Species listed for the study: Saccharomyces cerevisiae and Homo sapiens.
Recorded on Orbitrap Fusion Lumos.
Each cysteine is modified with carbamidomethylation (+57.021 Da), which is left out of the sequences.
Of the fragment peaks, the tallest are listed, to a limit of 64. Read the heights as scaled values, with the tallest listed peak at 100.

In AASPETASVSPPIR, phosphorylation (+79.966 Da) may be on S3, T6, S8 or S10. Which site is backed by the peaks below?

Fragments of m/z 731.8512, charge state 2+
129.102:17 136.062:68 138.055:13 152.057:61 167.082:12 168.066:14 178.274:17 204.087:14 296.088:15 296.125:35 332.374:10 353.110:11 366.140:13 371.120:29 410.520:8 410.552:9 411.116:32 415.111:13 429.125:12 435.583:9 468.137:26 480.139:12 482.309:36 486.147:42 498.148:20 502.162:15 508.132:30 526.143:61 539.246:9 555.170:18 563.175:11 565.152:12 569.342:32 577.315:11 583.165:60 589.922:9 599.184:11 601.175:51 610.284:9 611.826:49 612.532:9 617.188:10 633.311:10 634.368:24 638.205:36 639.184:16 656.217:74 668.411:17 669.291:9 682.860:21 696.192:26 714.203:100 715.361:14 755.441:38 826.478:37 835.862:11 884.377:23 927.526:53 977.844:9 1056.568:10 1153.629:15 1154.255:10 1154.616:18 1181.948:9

Judged by y_11(2+) at 577.315, y_9 at 927.526 and y_11 at 1153.629, the fit is to S3 and not to T6. The observation of y_7 at 755.441, y_8 at 826.478 and y_9 at 927.526 is consistent with S3 and inconsistent with S8. y_7 at 755.441, y_8 at 826.478 and y_9 at 927.526: consistent with S3, not with S10. The peptide is AAS(+79.97)PETASVSPPIR, with the modification on S3.

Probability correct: 99%
Labelled peaks: 482.309 is y_4, 539.246 is b_6-98, 569.342 is y_5, 577.315 is y_11(2+), 610.284 is b_7-98, 611.826 is y_12-98(2+), 668.411 is y_6, 682.860 is precursor-98(2+), 755.441 is y_7, 826.478 is y_8, 927.526 is y_9, 1056.568 is y_10, 1153.629 is y_11, 1154.616 is y_11 M+1